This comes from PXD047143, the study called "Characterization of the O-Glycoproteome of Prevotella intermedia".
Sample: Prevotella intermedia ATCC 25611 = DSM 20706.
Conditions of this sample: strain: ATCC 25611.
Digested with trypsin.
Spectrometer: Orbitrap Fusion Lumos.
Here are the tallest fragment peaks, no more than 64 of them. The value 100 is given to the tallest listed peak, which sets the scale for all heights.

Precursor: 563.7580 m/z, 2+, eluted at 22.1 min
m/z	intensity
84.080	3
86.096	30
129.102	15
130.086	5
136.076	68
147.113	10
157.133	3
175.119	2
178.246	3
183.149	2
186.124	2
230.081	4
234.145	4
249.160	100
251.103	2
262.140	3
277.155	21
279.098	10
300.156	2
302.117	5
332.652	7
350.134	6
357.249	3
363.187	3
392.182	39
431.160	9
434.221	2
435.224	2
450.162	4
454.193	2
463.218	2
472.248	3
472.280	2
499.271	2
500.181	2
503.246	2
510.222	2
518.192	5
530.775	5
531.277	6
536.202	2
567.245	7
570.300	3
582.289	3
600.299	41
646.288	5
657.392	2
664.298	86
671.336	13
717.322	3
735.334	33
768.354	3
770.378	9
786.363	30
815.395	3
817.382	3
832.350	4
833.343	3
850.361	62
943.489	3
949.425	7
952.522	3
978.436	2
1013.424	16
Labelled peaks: [(147.113, "y1"), (234.145, "y2"), (363.187, "y3"), (510.222, "y4"), (567.245, "y5"), (664.298, "y6"), (332.652, "y6++"), (735.334, "y7"), (850.361, "y8"), (1013.424, "y9"), (277.155, "b2"), (392.182, "b3"), (463.218, "b4"), (129.102, "y1-H2O"), (130.086, "y1-NH3"), (503.246, "y5-CH4SO"), (600.299, "y6-CH4SO"), (646.288, "y6-H2O"), (671.336, "y7-CH4SO"), (717.322, "y7-H2O"), (786.363, "y8-CH4SO"), (832.350, "y8-H2O"), (833.343, "y8-NH3"), (949.425, "y9-CH4SO"), (249.160, "a2"), (435.224, "a4"), (251.103, "internal-YD-CO"), (279.098, "internal-YD"), (302.117, "internal-PGM[+15.9949]"), (350.134, "internal-YDA"), (431.160, "internal-PGM[+15.9949]E"), (518.192, "internal-PGM[+15.9949]ES"), (84.080, "immonium K-NH3"), (86.096, "immonium L/I"), (136.076, "immonium Y")]
Rank 1: LYDAPGM[+15.9949]ESK - confident
Elemental formula: C48H75N11O18S
Error: +0.2 ppm
Explained intensity: 88%
Bonds covered: 9 of 9
Cleavage: one end was not made by the enzyme
Stretches of unproven order: none